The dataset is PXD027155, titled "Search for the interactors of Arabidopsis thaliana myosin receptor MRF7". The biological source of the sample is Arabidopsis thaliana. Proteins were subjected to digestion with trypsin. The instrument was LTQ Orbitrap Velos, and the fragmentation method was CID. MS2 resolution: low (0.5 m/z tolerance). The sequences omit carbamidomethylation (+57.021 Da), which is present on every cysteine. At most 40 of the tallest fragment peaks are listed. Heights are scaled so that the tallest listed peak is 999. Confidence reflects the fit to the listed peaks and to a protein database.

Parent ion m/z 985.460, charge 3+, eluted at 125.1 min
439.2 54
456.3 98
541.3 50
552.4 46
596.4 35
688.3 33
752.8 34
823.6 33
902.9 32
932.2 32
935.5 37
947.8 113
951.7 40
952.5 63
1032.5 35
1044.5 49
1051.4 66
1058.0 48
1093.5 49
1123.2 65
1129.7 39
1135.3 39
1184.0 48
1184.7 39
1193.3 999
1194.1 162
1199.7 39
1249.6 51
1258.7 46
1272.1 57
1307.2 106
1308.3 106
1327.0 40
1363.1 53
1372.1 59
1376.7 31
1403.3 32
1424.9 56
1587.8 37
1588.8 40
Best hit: N[Deamidated]PEDIPWAEAGADYVVESTGVFTDKDK (low) or NPEDIPWAEAGADYVVESTGVFTDKDK as its M+1 isotope (very low)
Deamidation and a 13C precursor both add about 1 Da.
Matched peaks, assuming the first:
1424.9  y13
1587.8  y14
951.7  y18++
1193.3  y22++
1249.6  y23++
1307.2  y24++
439.2  b4-H2O
552.4  b5-H2O
1588.8  y14 M+1